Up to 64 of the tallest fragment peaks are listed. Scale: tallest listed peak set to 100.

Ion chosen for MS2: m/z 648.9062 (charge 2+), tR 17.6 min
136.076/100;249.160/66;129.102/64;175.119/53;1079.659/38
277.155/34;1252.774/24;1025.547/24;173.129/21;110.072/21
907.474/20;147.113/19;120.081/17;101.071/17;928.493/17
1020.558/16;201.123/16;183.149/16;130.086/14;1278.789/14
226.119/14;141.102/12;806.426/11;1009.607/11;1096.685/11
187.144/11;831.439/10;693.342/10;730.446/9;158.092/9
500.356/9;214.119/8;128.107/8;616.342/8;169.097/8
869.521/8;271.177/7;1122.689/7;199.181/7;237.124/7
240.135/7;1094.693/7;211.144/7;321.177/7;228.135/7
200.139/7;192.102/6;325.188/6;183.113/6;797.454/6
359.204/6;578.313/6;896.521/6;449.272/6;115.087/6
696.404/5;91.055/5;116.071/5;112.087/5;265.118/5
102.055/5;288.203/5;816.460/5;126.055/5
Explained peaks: 175.119 = y1, 288.203 = y2, 500.356 = y4, 730.446 = y6, 1096.685 = y9, 201.123 = b2, 797.454 = b7, 896.521 = b8, 1009.607 = b9, 1122.689 = b10, 158.092 = y1-NH3, 271.177 = y2-NH3, 869.521 = y7-NH3, 1079.659 = y9-NH3, 183.113 = b2-H2O, 173.129 = a2, 1094.693 = a10, 696.404 = internal PIRTEV, 102.055 = immonium E, 112.087 = immonium R-NH3
Rank 1: VTPIRTEVIIR
Posterior probability: 99%
Modifications: none | Elemental formula: C58H105N17O16 | Precursor error: +4.1 ppm | Protein match: 40S ribosomal protein S3 (PF3D7_1465900, Q8IKH8) | Position in protein: 41-51 | Precursor neutral mass: 1295.798 Da | Stretches of unproven order: V1-T2, P3-R5, T6-E7

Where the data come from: The sample under study is from Plasmodium falciparum 3D7. Sample conditions: strain: 3D7; genotype: PfMed31 HA-tagged; treatment: bait: PfMed31-HA. The protease used was trypsin. Data acquired on Q Exactive.